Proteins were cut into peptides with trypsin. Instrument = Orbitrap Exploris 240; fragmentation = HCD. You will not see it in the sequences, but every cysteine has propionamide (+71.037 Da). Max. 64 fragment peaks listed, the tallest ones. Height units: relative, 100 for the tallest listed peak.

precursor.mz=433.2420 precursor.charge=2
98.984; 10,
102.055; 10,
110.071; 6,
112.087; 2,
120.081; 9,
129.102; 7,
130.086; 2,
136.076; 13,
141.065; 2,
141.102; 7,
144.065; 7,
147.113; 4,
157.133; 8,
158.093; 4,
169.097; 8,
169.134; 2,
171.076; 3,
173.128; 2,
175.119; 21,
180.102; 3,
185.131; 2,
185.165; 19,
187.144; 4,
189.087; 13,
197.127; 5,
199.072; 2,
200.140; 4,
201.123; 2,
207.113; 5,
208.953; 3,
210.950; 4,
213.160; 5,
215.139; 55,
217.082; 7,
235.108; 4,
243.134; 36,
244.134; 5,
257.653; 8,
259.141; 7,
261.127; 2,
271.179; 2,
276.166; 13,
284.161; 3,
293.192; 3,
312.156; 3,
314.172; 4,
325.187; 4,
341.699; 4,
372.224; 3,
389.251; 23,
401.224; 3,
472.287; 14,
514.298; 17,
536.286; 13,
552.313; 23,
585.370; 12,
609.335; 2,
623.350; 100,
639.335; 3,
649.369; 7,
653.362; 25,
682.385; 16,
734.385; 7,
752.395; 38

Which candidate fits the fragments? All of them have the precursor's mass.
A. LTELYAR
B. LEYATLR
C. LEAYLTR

Best fit: C
For the b and y ions, the match counts are 3 for A, 5 for B and 8 for C.

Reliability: very high, 99%
Explained peaks: [(102.055, "Imm-E"), (112.087, "Imm-R-NH3"), (136.076, "Imm-Y"), (158.093, "y1-NH3"), (175.119, "y1"), (207.113, "AY-CO internal"), (215.139, "a2"), (235.108, "AY internal"), (243.134, "b2"), (259.141, "y2-NH3"), (276.166, "y2"), (314.172, "b3"), (372.224, "y3-NH3"), (389.251, "y3"), (552.313, "y4"), (623.350, "y5"), (734.385, "y6-H2O"), (752.395, "y6")]